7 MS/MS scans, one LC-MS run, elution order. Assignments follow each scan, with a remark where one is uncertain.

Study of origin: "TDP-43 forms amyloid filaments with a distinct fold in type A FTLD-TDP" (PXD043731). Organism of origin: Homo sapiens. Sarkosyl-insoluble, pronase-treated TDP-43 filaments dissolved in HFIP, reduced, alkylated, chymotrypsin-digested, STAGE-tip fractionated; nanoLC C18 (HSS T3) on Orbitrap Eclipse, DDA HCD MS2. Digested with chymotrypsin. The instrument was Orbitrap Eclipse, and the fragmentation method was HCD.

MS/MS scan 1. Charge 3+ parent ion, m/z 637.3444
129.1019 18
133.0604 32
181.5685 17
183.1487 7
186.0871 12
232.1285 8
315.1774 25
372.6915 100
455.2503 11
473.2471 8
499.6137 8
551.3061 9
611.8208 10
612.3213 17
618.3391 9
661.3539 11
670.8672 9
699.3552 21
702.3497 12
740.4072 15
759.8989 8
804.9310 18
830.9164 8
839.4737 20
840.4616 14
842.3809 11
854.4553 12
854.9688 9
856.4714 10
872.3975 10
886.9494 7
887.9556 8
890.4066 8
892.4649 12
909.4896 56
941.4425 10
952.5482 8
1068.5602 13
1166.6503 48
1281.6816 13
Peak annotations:
- b2+, 186.0871
- y6++, 315.1774
- y7++, 372.6915
- y5+, 473.2471
- y6-NH3+, 612.3213
- y17+++, 618.3391
- y13++, 670.8672
- b7+, 740.4072
- y15-NH3++, 804.9310
- b8+, 839.4737
- y8-NH3+, 842.3809
- y16-NH3++, 854.4553
- b17-NH3++, 909.4896
- y9-NH3+, 941.4425
- b9+, 952.5482
- b11+, 1166.6503
- b12+, 1281.6816
Candidates:
#1 GQVERAVVIVDDRGRPSG	0.90
Modified residues: none; Mass error: -0.8 ppm; Cleavages seen: 9 of 17; From protein: Non-POU domain-containing octamer-binding protein (NONO, Q15233); Termini: one end was not made by the enzyme

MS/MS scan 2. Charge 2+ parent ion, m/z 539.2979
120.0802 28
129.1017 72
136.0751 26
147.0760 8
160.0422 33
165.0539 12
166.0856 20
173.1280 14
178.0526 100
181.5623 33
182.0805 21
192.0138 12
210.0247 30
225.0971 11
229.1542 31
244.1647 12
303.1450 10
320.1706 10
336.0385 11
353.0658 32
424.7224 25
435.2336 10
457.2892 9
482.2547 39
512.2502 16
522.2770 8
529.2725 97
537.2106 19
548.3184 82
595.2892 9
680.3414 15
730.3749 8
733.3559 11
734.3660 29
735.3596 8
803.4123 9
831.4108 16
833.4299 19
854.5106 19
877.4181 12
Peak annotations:
- Imm-Y, 136.0751
- y2+, 229.1542
- b7++, 424.7224
- b5-NH3+, 512.2502
- b5+, 529.2725
- y4+, 548.3184
- b7-NH3+, 831.4108
Candidates:
#1 RGSLDYRPL at M+1	0.45

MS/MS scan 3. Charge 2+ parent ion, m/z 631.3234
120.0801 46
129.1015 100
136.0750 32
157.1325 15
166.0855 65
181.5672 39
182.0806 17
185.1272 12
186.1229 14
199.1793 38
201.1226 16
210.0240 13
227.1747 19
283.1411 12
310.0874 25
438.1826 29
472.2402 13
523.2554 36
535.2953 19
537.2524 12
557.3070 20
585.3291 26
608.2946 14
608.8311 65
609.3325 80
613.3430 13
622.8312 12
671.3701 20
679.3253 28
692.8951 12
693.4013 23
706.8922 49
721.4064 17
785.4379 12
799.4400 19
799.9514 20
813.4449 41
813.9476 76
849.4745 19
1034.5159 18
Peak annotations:
- a2+, 157.1325
- b2+, 185.1272
- y2+, 310.0874
- y3+, 438.1826
- y4+, 537.2524
- y5+, 608.2946
- y6+, 679.3253
Candidates:
#1 IANNGIAAVKC(+57.02)M	0.90
Modified residues: carbamidomethylation on C11; Mass error: +0.3 ppm; Cleavages seen: 6 of 11; Termini: one end was not made by the enzyme

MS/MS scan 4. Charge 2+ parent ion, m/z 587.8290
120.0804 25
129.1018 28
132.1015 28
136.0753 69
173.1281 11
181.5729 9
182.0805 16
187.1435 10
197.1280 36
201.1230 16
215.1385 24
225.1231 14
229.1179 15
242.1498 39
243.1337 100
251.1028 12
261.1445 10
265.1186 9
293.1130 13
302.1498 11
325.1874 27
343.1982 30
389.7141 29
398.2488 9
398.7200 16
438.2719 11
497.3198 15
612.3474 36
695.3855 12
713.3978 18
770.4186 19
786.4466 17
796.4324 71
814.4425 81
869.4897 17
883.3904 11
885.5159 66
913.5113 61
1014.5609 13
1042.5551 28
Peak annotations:
- y1+, 132.1015
- int(TV-CO), 173.1281
- int(TV), 201.1230
- int(VE), 229.1179
- int(QL), 242.1498
- y2-H2O+, 243.1337
- y2+, 261.1445
- b3+, 398.2488
- b7-H2O++, 398.7200
- b4+, 497.3198
- b5+, 612.3474
- b6-H2O+, 695.3855
- b6+, 713.3978
- a7+, 786.4466
- b7-H2O+, 796.4324
- b7+, 814.4425
- a8+, 885.5159
- b8+, 913.5113
- a9+, 1014.5609
- b9+, 1042.5551
Candidates:
#1 RQLVDTTVEL at M+1	0.99
Modified residues: none; Cleavages seen: 7 of 9; From protein: Splicing factor 3B subunit 1 (SF3B1, O75533)

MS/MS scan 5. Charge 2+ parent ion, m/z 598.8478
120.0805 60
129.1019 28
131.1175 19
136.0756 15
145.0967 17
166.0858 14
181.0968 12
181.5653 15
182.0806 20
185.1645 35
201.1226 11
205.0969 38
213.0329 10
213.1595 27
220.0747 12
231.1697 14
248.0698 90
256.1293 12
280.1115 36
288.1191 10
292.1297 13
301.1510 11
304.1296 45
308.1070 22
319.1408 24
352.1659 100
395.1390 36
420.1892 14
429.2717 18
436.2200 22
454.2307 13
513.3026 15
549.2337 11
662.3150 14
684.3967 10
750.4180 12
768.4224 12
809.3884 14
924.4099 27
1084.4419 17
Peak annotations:
- a2+, 185.1645
- b2+, 213.1595
- y2+, 231.1697
- y4+, 429.2717
- b6+, 513.3026
- y7+, 684.3967
- b9-H2O+, 750.4180
- b9+, 768.4224
Candidates:
#1 IVTGAAPASPTVL	0.90
Modified residues: none; Mass error: -0.2 ppm; Cleavages seen: 4 of 12; From protein: Long-chain-fatty-acid--CoA ligase 6 (ACSL6, Q9UKU0); Termini: one end was not made by the enzyme

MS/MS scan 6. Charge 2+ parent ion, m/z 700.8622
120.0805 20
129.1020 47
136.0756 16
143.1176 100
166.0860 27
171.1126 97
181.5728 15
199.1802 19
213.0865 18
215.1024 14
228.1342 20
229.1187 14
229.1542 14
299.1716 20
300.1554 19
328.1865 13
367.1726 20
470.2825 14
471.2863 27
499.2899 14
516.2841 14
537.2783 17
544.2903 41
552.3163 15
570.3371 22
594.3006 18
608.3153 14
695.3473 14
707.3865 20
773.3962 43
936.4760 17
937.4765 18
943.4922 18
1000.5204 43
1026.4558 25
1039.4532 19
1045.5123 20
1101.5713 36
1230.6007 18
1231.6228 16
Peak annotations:
- Imm-F, 120.0805
- a2+, 143.1176
- y1+, 166.0860
- b2+, 171.1126
- int(GGI), 228.1342
- int(VE), 229.1187
- b3+, 300.1554
- int(TQH), 367.1726
- y5+, 544.2903
- y7+, 773.3962
- y9+, 943.4922
- y10+, 1000.5204
- y11+, 1101.5713
- y12+, 1230.6007
Candidates:
#1 AVETGGITQHIGAF	0.99
Modified residues: none; Mass error: +0.2 ppm; Cleavages seen: 7 of 13; From protein: Translation initiation factor IF-2, mitochondrial (MTIF2, P46199); Termini: one end was not made by the enzyme

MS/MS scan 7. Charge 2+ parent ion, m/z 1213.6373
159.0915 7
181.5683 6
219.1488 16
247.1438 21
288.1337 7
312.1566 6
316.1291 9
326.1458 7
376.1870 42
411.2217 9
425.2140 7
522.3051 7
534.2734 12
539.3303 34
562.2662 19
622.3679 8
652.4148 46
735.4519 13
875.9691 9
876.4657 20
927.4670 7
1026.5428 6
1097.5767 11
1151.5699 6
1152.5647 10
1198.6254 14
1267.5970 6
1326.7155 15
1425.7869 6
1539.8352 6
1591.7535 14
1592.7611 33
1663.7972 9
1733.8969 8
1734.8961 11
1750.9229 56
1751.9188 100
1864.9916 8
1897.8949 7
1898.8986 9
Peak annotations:
- Imm-W, 159.0915
- a2+, 219.1488
- b2+, 247.1438
- int(EW-CO), 288.1337
- int(EW), 316.1291
- int(PNN), 326.1458
- b3+, 376.1870
- int(PNNV), 425.2140
- y5-NH3+, 522.3051
- a4+, 534.2734
- y5+, 539.3303
- b4+, 562.2662
- y6+, 652.4148
- y16++, 875.9691
- y16++ 13C, 876.4657
- y8+, 927.4670
- y9+, 1026.5428
- y10+, 1097.5767
- y11+, 1198.6254
- y12+, 1326.7155
- y13+, 1425.7869
- y14+, 1539.8352
- y16-NH3+, 1733.8969
- y16-NH3+ 13C, 1734.8961
- y16+, 1750.9229
- y16+ 13C, 1751.9188
Candidates:
#1 FVEWIPNNVKTAVC(+57.02)DIPPRGL at M+1	0.70
#2 FVEWIPN(+0.98)NVKTAVC(+57.02)DIPPRGL	0.25